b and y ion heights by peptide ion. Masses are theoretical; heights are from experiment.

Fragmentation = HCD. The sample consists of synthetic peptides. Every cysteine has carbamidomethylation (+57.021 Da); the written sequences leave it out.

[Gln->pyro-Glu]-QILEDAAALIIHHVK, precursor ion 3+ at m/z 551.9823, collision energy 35
147.113 (0.210) [y_1];
225.123 (0.120) [b_2];
246.181 (0.160) [y_2];
317.195 (0.040) [y_5^2];
338.207 (0.290) [b_3];
373.737 (0.090) [y_6^2];
383.240 (0.520) [y_3];
430.279 (0.180) [y_7^2];
465.798 (0.300) [y_8^2];
467.250 (0.040) [b_4];
501.316 (0.370) [y_9^2];
520.299 (0.690) [y_4];
536.835 (0.340) [y_10^2];
582.277 (0.030) [b_5];
594.348 (1.000) [y_11^2];
633.383 (0.970) [y_5];
658.870 (0.890) [y_12^2];
715.412 (0.230) [y_13^2];
746.467 (0.990) [y_6];
859.551 (0.740) [y_7];
930.588 (0.620) [y_8];
1001.625 (0.250) [y_9];
1072.663 (0.060) [y_10];
1187.690 (0.060) [y_11]

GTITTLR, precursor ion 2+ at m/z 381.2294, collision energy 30
159.076 (0.110) [b_2];
175.119 (0.140) [y_1];
288.203 (0.050) [y_2];
302.195 (0.010) [y_5^2];
373.208 (0.010) [b_4];
389.251 (0.260) [y_3];
490.298 (1.000) [y_4];
603.382 (0.420) [y_5]

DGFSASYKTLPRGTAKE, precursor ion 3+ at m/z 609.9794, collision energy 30
148.060 (0.235) [y_1];
173.056 (0.078) [b_2];
276.155 (0.039) [y_2];
320.124 (0.177) [b_3];
379.711 (0.039) [y_7^2];
407.156 (0.059) [b_4];
486.777 (0.039) [y_9^2];
550.825 (0.157) [y_10^2];
632.356 (0.118) [y_11^2];
675.872 (0.392) [y_12^2];
711.391 (0.412) [y_13^2];
741.373 (0.020) [b_14^2];
754.907 (1.000) [y_14^2];
758.416 (0.157) [y_7];
776.891 (0.098) [b_15^2];
828.441 (0.078) [y_15^2];
840.939 (0.255) [b_16^2];
856.952 (0.020) [y_16^2];
871.500 (0.039) [y_8];
957.431 (0.020) [b_9];
972.547 (0.118) [y_9];
1100.642 (0.020) [y_10]

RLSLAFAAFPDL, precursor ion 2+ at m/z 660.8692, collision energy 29
132.102 (0.020) [y_1];
247.129 (0.050) [y_2];
344.182 (1.000) [y_3];
380.229 (0.080) [b_7^2];
415.748 (0.060) [b_8^2];
491.250 (0.130) [y_4];
541.346 (0.020) [b_5];
688.414 (0.060) [b_6];
759.451 (0.100) [b_7];
830.488 (0.390) [b_8];
977.557 (0.980) [b_9];
1189.636 (0.040) [b_11]

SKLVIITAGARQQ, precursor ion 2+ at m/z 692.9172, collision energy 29
147.076 (0.070) [y_1];
216.134 (0.500) [b_2];
275.135 (0.020) [y_2];
329.218 (0.400) [b_3];
428.287 (0.520) [b_4];
431.236 (0.060) [y_3];
502.273 (0.070) [y_4];
541.371 (0.400) [b_5];
555.853 (0.010) [b_11^2];
559.295 (0.390) [y_5];
619.883 (0.030) [b_12^2];
630.332 (0.390) [y_6];
649.401 (0.030) [y_12^2];
654.455 (0.200) [b_6];
731.379 (0.900) [y_7];
755.503 (0.070) [b_7];
826.540 (0.060) [b_8];
844.464 (1.000) [y_8];
954.598 (0.010) [b_10];
957.548 (1.000) [y_9];
1056.616 (0.490) [y_10];
1110.699 (0.030) [b_11];
1169.700 (0.340) [y_11];
1238.758 (0.010) [b_12]

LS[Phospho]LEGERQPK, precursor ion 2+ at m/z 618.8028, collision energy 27
147.113 (0.180) [y_1];
244.166 (0.940) [y_2];
372.224 (0.150) [y_3];
478.762 (0.960) [y_8^2];
528.325 (0.780) [y_4];
562.261 (0.220) [y_9^2];
657.368 (0.220) [y_5];
714.389 (1.000) [y_6];
843.432 (0.690) [y_7]

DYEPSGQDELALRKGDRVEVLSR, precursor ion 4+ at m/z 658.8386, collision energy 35
175.119 (0.240) [y_1];
279.098 (0.350) [b_2];
408.140 (0.060) [b_3];
429.761 (0.170) [y_7^2];
500.299 (0.020) [y_13^3];
515.786 (0.020) [y_9^2];
537.993 (0.050) [y_14^3];
579.833 (0.030) [y_10^2];
581.008 (0.170) [y_15^3];
603.346 (0.010) [y_5];
619.350 (0.120) [y_16^3];
662.036 (0.050) [y_17^3];
681.043 (0.180) [y_18^3];
702.414 (0.030) [y_6];
710.054 (0.330) [y_19^3];
742.405 (1.000) [y_20^3];
785.419 (0.080) [y_21^3];
871.008 (0.010) [y_15^2];
1064.577 (0.020) [y_19^2]